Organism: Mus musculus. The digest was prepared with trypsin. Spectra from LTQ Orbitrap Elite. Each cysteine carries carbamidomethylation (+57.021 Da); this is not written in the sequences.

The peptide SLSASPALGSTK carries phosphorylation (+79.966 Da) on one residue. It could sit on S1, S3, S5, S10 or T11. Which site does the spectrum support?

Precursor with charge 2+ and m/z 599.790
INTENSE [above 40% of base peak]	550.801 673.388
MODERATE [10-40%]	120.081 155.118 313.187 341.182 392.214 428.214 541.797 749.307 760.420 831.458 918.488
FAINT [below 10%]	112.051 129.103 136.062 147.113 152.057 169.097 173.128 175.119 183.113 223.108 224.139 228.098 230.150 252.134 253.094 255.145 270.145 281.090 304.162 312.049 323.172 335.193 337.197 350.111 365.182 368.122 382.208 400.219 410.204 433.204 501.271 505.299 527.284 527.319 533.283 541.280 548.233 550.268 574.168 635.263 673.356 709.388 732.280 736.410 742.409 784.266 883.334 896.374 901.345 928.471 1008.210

Ion(s) b(2) at 281.090 and y(10) at 918.488: match for S1, no match for S3. The observation of y(8) at 760.420, y(9) at 831.458 and y(10) at 918.488 is consistent with S1 and inconsistent with S5. S1, not S10, is consistent with y(7) at 673.388, y(8) at 760.420 and y(10) at 918.488. Assigned site S1: S[Phospho]LSASPALGSTK.

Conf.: 99%
Fragment assignments:
mz,ion
129.103,y(1)-18
147.113,y(1)
169.097,int. PA
183.113,b(2)-98
230.150,y(2)-18
253.094,a(2)
270.145,b(3)-98
281.090,b(2)
335.193,y(3)
337.197,y(7)(2+)
341.182,b(4)-98
350.111,b(3)-18
368.122,b(3)
392.214,y(4)
428.214,b(5)-98
505.299,y(5)
527.284,int. PALGST
550.801,parent-98(2+)
673.388,y(7)
709.388,b(8)-98
742.409,y(8)-18
760.420,y(8)
831.458,y(9)
918.488,y(10)